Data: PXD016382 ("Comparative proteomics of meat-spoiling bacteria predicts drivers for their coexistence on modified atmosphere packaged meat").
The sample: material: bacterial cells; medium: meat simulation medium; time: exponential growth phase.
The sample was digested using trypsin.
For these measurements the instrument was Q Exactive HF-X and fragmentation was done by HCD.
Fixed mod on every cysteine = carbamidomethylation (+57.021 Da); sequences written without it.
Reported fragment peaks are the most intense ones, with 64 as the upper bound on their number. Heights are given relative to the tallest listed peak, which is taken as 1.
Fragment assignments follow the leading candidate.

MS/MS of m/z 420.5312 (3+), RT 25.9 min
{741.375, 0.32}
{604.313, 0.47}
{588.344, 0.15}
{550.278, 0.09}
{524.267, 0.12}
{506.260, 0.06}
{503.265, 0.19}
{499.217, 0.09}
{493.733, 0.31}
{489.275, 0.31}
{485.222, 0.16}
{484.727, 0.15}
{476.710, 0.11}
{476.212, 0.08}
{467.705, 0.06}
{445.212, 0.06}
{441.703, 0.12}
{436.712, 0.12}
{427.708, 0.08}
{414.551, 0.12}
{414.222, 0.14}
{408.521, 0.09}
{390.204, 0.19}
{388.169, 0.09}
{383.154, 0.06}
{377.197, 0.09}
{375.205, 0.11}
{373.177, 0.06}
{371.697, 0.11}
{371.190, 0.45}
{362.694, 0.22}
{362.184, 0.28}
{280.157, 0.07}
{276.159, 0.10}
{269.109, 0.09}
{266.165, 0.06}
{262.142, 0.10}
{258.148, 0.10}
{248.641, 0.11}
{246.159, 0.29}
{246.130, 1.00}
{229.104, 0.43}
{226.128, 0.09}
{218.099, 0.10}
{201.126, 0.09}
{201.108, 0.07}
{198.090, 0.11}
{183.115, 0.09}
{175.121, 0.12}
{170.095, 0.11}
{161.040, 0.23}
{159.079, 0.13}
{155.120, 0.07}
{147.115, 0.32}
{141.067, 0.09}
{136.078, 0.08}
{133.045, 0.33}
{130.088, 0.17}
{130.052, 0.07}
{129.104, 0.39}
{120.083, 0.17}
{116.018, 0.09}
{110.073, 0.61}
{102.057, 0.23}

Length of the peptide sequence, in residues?
10 amino acid residues.

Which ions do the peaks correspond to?
a2 246.13, immonium H 110.07, y5 604.31, y6²⁺ 371.19, a1 133.05, y6 741.38, y8²⁺ 493.73, y2 246.16, y6-H2O²⁺ 362.18, immonium E 102.06, y4 503.27, y8-NH3²⁺ 485.22, y8-H2O²⁺ 484.73, y1 175.12, y7²⁺ 436.71, y3 375.21, y9²⁺ 550.28, MH internal 269.11, b3 388.17, y7-H2O²⁺ 427.71, NMH internal 383.15

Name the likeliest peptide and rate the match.
CINMHTQEAR (prob. 0.99)

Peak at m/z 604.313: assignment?
That peak, m/z 604.313, is y5: the last 5 residues (TQEAR), charge 1+.